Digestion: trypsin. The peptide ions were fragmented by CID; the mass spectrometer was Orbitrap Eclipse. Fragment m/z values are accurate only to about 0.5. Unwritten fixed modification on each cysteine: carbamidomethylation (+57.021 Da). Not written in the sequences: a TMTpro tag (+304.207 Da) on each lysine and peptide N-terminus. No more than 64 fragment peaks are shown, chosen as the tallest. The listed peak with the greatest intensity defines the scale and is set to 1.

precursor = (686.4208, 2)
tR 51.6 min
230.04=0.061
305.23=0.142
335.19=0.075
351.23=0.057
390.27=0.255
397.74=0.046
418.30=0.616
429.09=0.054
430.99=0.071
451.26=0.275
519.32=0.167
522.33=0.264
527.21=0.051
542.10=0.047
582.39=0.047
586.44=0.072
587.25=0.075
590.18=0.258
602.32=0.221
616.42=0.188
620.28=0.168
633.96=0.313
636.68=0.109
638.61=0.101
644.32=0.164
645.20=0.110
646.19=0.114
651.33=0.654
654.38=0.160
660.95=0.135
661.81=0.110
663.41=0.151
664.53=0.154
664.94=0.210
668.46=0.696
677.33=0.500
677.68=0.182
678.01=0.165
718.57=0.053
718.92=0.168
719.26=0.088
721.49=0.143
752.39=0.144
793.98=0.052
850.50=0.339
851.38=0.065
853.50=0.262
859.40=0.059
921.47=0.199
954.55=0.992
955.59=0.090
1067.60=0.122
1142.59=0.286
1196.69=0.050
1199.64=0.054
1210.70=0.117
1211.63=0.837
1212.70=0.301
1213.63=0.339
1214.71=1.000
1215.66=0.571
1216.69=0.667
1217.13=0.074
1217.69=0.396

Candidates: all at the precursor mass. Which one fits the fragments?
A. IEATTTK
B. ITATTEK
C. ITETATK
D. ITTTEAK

D - ITTTEAK. Compare the matched b and y ions: 5 for A, 7 for B, 6 for C and 12 for D.

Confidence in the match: 99%
Peak annotations: y6 (954.55), y3 (651.33), b1 (418.30), p-18(2+) (677.33), b5 (850.50), y1 (451.26), y2 (522.33), y5 (853.50), a1 (390.27), b3-18 (602.32), b6 (921.47), b3 (620.28), b2 (519.32), y4 (752.39), b4 (721.49), y6 13C (955.59), b5 13C (851.38)